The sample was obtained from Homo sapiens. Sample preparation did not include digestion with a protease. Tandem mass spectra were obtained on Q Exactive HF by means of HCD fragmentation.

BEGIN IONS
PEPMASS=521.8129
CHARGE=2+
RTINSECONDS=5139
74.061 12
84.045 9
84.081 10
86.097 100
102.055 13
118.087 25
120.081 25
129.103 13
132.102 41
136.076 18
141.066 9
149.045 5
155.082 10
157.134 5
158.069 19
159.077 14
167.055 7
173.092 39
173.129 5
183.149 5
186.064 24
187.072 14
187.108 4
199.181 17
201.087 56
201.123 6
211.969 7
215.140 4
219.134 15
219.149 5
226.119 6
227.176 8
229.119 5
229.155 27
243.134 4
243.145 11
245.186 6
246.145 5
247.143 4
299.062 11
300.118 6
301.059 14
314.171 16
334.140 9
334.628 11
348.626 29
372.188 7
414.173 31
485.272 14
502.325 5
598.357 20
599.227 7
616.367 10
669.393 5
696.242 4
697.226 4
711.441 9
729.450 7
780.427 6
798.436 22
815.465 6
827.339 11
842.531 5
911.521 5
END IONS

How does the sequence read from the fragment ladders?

The precursor's neutral mass is 1041.611 Da, given m/z 521.8129 and charge 2+.

The y-ion series, read from the C-terminus, with a start of 19.018 (water plus a proton):
y1 132.102: +113.084 = L/I
y2 245.186: +113.084 = L/I
y4 502.325: +257.139 = a mass that would fit E + K, or R + T
y5 616.367: +114.042 = N
y6 729.450: +113.083 = L/I
y7 842.531: +113.081 = L/I
Gap from the last y ion to MH+: 200.09 = a mass that would fit A + E

b ladder from the N-terminus, baseline proton = 1.007:
b2 201.087: +200.080 = a mass that would fit A + E, or C + P
b3 314.171: +113.084 = L/I
b 669.393: +355.222 = residues not identified by this step
b 798.436: +129.043 = E
b 911.521: +113.085 = L/I
From: last b ion; to: whole peptide (MH+ - H2O); difference: 113.09 = L/I

Across the two ladders, b 669.393 to the complement of y 502.325: 128.09 = K

From these steps alone: [200.080]LLNKELL. Read L as L or I.

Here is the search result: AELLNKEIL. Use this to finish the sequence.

AE weighs 200.080, for the gap of 200.080.
Its calculated mass is 1041.607 Da, and the precursor gives 1041.611.

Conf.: very high, 99%
Assignments: 132.102 = y1 +L; 245.186 = y2 +I; 502.325 = y4 +KE; 616.367 = y5 +N; 729.450 = y6 +L; 842.531 = y7 +L; 201.087 = b2 +AE; 314.171 = b3 +L; 669.393 = b6 +LNK; 798.436 = b7 +E; 911.521 = b8 +I; 227.176 = y2-H2O; 598.357 = y5-H2O; 711.441 = y6-H2O; 780.427 = b7-H2O; 173.092 = a2; 372.188 = int. NKE; 485.272 = int. LNKE; 84.045 = immonium E-H2O; 84.081 = immonium K-NH3; 86.097 = immonium L/I; 102.055 = immonium E